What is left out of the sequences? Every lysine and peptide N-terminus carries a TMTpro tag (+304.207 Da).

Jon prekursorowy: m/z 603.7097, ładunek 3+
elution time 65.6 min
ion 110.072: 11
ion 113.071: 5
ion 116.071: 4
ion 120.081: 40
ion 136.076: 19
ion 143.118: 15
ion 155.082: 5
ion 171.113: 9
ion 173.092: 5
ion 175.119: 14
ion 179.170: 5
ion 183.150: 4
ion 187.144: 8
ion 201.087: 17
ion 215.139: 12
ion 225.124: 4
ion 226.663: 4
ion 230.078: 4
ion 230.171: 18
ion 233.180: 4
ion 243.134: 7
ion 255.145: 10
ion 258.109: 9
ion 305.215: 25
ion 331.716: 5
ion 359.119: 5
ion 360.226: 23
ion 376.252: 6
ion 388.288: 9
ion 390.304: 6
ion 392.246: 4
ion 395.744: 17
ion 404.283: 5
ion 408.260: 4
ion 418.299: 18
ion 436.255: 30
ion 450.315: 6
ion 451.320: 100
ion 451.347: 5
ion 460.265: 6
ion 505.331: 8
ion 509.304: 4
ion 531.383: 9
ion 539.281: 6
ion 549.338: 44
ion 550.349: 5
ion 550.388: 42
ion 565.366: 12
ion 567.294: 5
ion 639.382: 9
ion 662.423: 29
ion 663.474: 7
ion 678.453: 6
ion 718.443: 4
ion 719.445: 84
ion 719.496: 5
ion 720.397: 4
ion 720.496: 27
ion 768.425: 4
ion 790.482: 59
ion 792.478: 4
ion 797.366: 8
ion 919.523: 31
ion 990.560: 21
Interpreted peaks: [(451.320, "y(1)"), (550.388, "y(2)"), (663.474, "y(3)"), (720.496, "y(4)"), (436.255, "b(1)"), (549.338, "b(2)"), (662.423, "b(3)"), (719.445, "b(4)"), (790.482, "b(5)"), (919.523, "b(6)"), (990.560, "b(7)"), (408.260, "a(1)"), (143.118, "int(LG-CO)"), (171.113, "int(LG)"), (173.092, "int(AE-CO)"), (201.087, "int(AE)"), (258.109, "int(GAE)"), (305.215, "cleaved tag")]
Interpretation: MLLGAEAVGLVK - confident
Monoisotopic mass: 1808.1091 Da
Explained intensity: 59%
Cleavages seen: 11 of 11
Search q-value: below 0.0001
Organism: Homo sapiens
Measured neutral mass: 1808.107 Da

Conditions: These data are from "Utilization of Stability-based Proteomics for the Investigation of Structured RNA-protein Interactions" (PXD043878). The sample was obtained from Homo sapiens. Protease for the digest: trypsin. Instrument = Orbitrap Exploris 480; fragmentation = HCD.